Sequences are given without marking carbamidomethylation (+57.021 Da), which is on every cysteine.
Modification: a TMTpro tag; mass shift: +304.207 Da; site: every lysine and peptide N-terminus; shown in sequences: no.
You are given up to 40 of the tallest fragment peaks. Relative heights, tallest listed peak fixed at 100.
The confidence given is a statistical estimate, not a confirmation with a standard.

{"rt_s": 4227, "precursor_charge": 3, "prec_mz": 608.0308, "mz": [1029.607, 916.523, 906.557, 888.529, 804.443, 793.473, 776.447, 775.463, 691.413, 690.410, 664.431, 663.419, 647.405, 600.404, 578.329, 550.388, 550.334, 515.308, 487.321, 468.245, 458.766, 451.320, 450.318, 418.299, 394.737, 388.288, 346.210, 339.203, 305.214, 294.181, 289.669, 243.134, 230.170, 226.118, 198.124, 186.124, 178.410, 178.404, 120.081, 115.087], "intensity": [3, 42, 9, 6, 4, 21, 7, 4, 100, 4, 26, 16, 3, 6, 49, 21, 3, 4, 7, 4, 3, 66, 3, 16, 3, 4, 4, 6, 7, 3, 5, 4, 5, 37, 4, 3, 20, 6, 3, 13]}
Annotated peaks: y1 = 451.320, y2 = 550.388, y3 = 664.431, y4 = 793.473, y5 = 906.557, b1 = 418.299, b2 = 578.329, b3 = 691.413, b5 = 916.523, b6 = 1029.607, y3-NH3 = 647.405, y4-H2O = 775.463, y4-NH3 = 776.447, a2 = 550.334, a3 = 663.419, a5 = 888.529, int PQ-CO = 198.124, int PQ = 226.118, int IE = 243.134, int LPQ = 339.203, int PQIE = 468.245, intact tag = 305.214
ID: LCLPQIENVK (near certain)
Mods: only the fixed ones; Theoretical neutral mass: 1821.0679 Da; Error: +1.4 ppm; Intensity explained: 82%; Bonds covered: 8 of 9; Protein match: Tumor necrosis factor receptor superfamily member 1A (TNFRSF1A, P19438); Protein's organism: Homo sapiens

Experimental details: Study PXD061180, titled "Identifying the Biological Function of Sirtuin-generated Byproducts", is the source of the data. The sample under study is from Homo sapiens. Conditions of this sample: strain: HCT116; material: cell lysate; extract: soluble fraction after 48-58 °C heat gradient; multiplexed treatments: water control, O-acetyl-ADP-ribose, ADP-ribose, nicotinamide, NAD, AMP (1 mM each). Proteolysis was carried out with trypsin. The peptide ions were fragmented by HCD; the mass spectrometer was Orbitrap Fusion Lumos.